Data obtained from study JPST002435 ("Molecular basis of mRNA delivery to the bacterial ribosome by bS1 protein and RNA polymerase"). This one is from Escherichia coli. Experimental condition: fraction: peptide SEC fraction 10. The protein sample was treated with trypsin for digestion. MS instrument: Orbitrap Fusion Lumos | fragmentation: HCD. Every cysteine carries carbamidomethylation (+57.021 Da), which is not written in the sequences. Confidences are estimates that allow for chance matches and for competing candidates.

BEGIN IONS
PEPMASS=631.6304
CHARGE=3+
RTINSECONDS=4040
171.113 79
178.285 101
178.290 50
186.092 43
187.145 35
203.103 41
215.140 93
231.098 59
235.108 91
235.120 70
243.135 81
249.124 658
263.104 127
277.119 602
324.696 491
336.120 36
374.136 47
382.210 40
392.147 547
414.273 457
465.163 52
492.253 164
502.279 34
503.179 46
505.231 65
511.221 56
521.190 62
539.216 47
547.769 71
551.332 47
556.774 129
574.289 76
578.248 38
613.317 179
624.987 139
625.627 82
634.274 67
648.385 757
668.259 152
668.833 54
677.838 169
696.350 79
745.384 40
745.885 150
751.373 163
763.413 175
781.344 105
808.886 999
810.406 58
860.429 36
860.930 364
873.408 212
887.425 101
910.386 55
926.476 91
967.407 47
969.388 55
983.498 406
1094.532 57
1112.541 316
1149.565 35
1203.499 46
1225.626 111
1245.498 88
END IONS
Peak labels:
414.273 → y4
551.332 → y5 +H
648.385 → y6 +P
324.696 → y6²⁺
763.413 → y7 +D
382.210 → y7²⁺
926.476 → y8 +Y
983.498 → y9 +G
492.253 → y9²⁺
1112.541 → y10 +E
556.774 → y10²⁺
1225.626 → y11 +I
613.317 → y11²⁺
677.838 → y12²⁺ +E
751.373 → y13²⁺ +F
808.886 → y14²⁺ +D
873.408 → y15²⁺ +E
277.119 → b2 +FE
392.147 → b3 +D
539.216 → b4 +F
668.259 → b5 +E
781.344 → b6 +I
910.386 → b7 +E
967.407 → b8 +G
1245.498 → b10 +YD
1094.532 → y10-H2O
547.769 → y10-H2O²⁺
668.833 → y12-H2O²⁺
374.136 → b3-H2O
249.124 → a2
511.221 → a4
625.627 → parent-H2O³⁺
171.113 → int GI
215.140 → int EI-CO
235.108 → int DF-CO
235.120 → int PH
243.135 → int EI
263.104 → int DF
336.120 → int GYD
465.163 → int EGYD
502.279 → int PHPGI
505.231 → int DFEI
521.190 → int EDFE
Matches: {"FEDFEIEGYDPHPGIK": "99%"}
Molecular formula: C88H121N19O28 | Theoretical neutral mass: 1891.8628 Da | Precursor error: +3.4 ppm | Species: Escherichia coli | Measured neutral mass: 1891.869 Da